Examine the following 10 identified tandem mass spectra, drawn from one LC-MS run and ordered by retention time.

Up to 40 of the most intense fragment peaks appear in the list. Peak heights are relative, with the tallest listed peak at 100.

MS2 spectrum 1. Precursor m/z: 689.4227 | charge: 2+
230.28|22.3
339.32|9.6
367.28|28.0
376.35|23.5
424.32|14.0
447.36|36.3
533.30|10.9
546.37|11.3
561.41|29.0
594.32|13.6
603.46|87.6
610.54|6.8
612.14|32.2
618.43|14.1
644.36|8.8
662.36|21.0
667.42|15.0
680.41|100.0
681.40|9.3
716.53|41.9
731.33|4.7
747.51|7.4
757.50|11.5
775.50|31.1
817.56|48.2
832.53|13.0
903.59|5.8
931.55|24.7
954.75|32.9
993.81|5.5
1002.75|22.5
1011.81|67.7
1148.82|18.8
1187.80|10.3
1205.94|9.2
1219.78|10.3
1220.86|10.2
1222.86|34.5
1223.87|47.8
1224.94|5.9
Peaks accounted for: precursor-H2O^2 at 680.41, y4 at 603.46, y8 at 1011.81, y6 at 817.56, y5 at 716.53, y2 at 447.36, y7 at 954.75, b5 at 775.50, b3 at 561.41, b1 at 367.28, b7 at 931.55, y1 at 376.35, b8 at 1002.75, b4 at 662.36, b2 at 424.32, b6 at 832.53, b5-H2O at 757.50, y3 at 546.37, a3 at 533.30, a1 at 339.32, b4-H2O at 644.36, a5 at 747.51, a7 at 903.59, y8-H2O at 993.81
ID: [+229.1629]-HGHTIGVAK[+229.1629]
P(correct): 99%
Theoretical neutral mass: 1376.8294 Da

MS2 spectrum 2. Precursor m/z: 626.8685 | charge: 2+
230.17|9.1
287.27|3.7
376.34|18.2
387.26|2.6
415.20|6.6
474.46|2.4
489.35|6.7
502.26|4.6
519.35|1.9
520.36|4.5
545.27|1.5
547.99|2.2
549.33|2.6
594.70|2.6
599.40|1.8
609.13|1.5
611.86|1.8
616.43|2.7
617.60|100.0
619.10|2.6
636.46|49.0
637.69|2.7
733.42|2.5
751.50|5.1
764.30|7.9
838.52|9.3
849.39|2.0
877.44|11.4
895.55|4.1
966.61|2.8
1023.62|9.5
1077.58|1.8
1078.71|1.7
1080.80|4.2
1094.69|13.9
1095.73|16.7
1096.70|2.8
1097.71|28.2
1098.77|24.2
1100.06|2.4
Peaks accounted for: precursor-H2O^2 at 617.60, y3 at 636.46, y1 at 376.34, b6 at 877.44, y5 at 838.52, b5 at 764.30, y2 at 489.35, b2 at 415.20, y4 at 751.50, b3 at 502.26, b1 at 287.27, y6 at 966.61, a2 at 387.26, y4-H2O at 733.42, a3 at 474.46, b4-H2O at 599.40
ID: [+229.1629]-GQSDFLK[+229.1629]
P(correct): 99%
Theoretical neutral mass: 1251.7229 Da

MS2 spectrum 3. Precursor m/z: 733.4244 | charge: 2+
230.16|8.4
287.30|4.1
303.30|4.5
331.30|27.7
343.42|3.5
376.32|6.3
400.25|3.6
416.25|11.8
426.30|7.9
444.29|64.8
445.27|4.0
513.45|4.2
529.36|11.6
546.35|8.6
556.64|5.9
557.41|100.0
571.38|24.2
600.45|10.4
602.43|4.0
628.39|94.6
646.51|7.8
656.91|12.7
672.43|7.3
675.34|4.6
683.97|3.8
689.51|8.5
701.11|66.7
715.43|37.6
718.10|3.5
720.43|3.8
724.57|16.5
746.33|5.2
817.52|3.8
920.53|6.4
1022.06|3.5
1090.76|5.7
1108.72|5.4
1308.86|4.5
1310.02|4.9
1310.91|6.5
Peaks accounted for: precursor-H2O^2 at 724.57, y3-NH3 at 529.36, y3 at 546.35, b6 at 920.53, y1 at 376.32, y8 at 1108.72, y5 at 746.33, y4 at 675.34, b4 at 720.43
ID: [+229.1629]-QSFQAEGLK[+229.1629]
P(correct): 90%
Theoretical neutral mass: 1464.8342 Da

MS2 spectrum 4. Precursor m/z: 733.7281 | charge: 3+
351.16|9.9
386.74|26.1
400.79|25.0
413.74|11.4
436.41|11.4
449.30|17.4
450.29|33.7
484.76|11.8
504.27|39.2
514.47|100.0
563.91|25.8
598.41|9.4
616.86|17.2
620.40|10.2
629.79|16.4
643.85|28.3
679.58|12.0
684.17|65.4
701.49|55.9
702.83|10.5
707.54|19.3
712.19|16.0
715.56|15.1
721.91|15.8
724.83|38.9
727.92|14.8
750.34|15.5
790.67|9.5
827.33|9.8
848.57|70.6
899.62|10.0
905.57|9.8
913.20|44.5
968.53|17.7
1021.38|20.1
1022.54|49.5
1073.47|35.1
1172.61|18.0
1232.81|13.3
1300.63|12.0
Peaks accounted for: b5^2 at 514.47, b10^2 at 848.57, b2 at 701.49, b11^2 at 913.20, y4 at 504.27, y8 at 1073.47, b4^2 at 450.29, b7^2 at 643.85, b6^2 at 563.91, b3^2 at 400.79, y9 at 1172.61, y6 at 750.34, precursor-H2O^3 at 727.92, y10 at 1300.63, b4 at 899.62, b2^2 at 351.16
ID: [+229.1629]-K[+229.1629]NVVQVC[+57.0215]YMDESLR
P(correct): 99%
Theoretical neutral mass: 2198.1593 Da

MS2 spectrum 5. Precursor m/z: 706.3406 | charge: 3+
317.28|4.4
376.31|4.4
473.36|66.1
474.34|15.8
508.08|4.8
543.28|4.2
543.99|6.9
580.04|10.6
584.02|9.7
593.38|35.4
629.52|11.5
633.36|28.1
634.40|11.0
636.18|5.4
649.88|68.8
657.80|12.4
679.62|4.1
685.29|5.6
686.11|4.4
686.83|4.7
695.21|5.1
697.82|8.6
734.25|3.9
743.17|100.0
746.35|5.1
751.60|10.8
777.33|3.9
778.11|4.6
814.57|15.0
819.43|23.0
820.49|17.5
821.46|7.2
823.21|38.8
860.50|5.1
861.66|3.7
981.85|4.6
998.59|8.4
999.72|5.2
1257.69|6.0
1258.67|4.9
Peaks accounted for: b10^2 at 743.17, y2 at 473.36, b11^2 at 823.21, y3 at 633.36, y2+i at 474.34, b8^2 at 629.52, y3+i at 634.40, b7^2 at 580.04, b6 at 998.59, b8 at 1257.69, b6+i at 999.72, y5 at 860.50, y4 at 746.35, b8+i at 1258.67, y1 at 376.31, y3^2 at 317.28, y5+i at 861.66
ID: [+229.1629]-C[+57.0215]M[+15.9949]SC[+57.0215]TLC[+57.0215]VNLC[+57.0215]PK[+229.1629]
P(correct): 99%
Theoretical neutral mass: 2116.0013 Da

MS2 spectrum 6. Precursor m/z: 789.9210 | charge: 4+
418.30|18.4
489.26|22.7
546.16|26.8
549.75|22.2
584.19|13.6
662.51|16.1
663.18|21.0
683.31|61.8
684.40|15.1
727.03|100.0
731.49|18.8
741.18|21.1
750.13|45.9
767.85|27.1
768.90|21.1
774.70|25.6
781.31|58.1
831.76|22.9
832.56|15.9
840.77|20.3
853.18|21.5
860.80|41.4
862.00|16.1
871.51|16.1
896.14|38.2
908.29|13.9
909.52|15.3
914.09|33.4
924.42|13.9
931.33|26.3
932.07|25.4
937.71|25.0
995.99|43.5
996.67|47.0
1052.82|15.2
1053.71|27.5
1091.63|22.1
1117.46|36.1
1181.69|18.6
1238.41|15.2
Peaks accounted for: b10^2 at 727.03, y6 at 683.31, b16^2 at 995.99, b13^2 at 860.80, b14^2 at 896.14, b18^2 at 1117.46, b22^3 at 914.09, y9 at 1053.71, y5 at 546.16, b15^2 at 931.33, b23^3 at 937.71, b7^2 at 549.75, y16^2 at 853.18, b9^2 at 663.18, y4 at 418.30, b17^2 at 1052.82, y6+i at 684.40, y8 at 924.42
ID: [+229.1629]-ELNRDQLPEQPLGAAELEQLHQATAR
P(correct): 99%
Theoretical neutral mass: 3155.6526 Da

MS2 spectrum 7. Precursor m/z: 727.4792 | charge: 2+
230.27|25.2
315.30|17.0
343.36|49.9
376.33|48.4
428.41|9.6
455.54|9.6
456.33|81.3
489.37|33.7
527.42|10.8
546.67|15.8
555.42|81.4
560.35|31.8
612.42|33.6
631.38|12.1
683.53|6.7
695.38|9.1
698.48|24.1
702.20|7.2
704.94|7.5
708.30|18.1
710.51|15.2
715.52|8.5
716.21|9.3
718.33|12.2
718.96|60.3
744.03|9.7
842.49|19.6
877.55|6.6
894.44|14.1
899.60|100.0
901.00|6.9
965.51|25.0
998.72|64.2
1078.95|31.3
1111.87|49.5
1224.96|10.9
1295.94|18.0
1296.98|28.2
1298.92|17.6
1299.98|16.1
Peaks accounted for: y7 at 899.60, b3 at 555.42, b2 at 456.33, y8 at 998.72, precursor-H2O^2 at 718.96, b1 at 343.36, y9 at 1111.87, y1 at 376.33, y2 at 489.37, b4 at 612.42, y3 at 560.35, b8 at 965.51, a5 at 698.48, y6 at 842.49, b5-H2O at 708.30, a1 at 315.30, y5-H2O at 710.51, b7 at 894.44, y4 at 631.38, a3 at 527.42, a2 at 428.41, b7-NH3 at 877.55
ID: [+229.1629]-LLVGNPAALK[+229.1629]
P(correct): 99%
Theoretical neutral mass: 1452.9434 Da

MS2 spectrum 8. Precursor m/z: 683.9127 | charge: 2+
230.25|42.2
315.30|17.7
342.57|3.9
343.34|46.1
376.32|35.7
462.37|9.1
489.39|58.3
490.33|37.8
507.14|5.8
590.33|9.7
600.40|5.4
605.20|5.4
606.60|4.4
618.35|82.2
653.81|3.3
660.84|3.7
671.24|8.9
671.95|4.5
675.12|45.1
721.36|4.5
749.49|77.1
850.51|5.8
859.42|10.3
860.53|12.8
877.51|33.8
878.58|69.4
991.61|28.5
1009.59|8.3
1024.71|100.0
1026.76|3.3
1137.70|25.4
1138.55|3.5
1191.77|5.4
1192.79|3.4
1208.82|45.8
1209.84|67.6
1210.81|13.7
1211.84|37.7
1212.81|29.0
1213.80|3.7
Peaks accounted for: y6 at 1024.71, y3 or b3 at 618.35, y4 at 749.49, b5 at 878.58, y2 at 489.39, b1 at 343.34, precursor-H2O^2 at 675.12, y1 at 376.32, y5 at 877.51, b6 at 991.61, a1 at 315.30, b5-H2O or y5-NH3 at 860.53, a3 at 590.33, a2 at 462.37, a5 at 850.51
ID: [+229.1629]-LFQMELK[+229.1629]
P(correct): 99%
Theoretical neutral mass: 1365.8096 Da

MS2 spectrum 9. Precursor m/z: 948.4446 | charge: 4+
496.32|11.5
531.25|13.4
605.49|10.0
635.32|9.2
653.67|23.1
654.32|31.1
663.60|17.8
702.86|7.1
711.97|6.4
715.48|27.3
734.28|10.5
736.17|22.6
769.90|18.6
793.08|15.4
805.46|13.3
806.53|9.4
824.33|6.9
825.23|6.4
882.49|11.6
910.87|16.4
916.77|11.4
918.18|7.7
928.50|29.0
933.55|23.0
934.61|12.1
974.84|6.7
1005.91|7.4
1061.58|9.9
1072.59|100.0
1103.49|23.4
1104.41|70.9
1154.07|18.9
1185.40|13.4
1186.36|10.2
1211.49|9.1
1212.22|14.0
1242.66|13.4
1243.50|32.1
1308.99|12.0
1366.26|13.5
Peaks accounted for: y19^2 at 1104.41, y21^2 at 1243.50, y10^2 at 654.32, y7-NH3 at 928.50, b6 at 933.55, y11^2 at 736.17, b12^2 at 793.08, y20^2 at 1185.40, b21^2 at 1242.66, b5 at 805.46, b6+i at 934.61, y22^2 at 1308.99, b4 at 734.28, b3 at 605.49, b8 at 1061.58, y17^2 at 1005.91
ID: [+229.1629]-EFVEAQGANMDYPVAIDPSGYM[+15.9949]NTNYFQAFR
P(correct): 90%
Theoretical neutral mass: 3789.7282 Da

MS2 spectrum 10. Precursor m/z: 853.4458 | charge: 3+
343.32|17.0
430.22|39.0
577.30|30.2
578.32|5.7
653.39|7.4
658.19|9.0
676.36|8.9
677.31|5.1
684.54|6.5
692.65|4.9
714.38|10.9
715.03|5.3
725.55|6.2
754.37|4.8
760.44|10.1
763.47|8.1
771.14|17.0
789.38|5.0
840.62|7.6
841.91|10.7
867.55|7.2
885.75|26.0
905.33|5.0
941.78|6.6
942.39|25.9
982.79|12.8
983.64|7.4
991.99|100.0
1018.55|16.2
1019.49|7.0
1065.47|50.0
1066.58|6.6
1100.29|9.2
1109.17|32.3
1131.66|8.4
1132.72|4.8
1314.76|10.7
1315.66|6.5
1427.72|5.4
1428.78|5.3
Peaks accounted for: b15^2 at 991.99, b16^2 at 1065.47, y4 at 430.22, y5 at 577.30, b13^2 at 885.75, b14^2 at 942.39, y3 at 343.32, b11^2 at 771.14, y9 at 1018.55, b15-H2O^2 at 982.79, b10^2 at 714.38, b9 at 1314.76, y6 at 676.36, y10 at 1131.66, b3 at 653.39, b5 at 867.55, y9+i at 1019.49, b9+i at 1315.66, y5+i at 578.32, b10 at 1427.72, b10+i at 1428.78, y6+i at 677.31, b4 at 754.37, y10+i at 1132.72
ID: [+229.1629]-YLFTLDC[+57.0215]GDIINDLVFSPAR
P(correct): 99%
Theoretical neutral mass: 2557.3090 Da

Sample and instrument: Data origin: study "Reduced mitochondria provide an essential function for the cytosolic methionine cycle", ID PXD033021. Sample from Paratrimastix pyriformis. Sample details: material: cells; tmt channels: differential centrifugation subcellular fractions (LOPIT). The protease here was trypsin. Acquired on Orbitrap Fusion with CID. Fragment masses are of low resolution, good to about 0.5 m/z.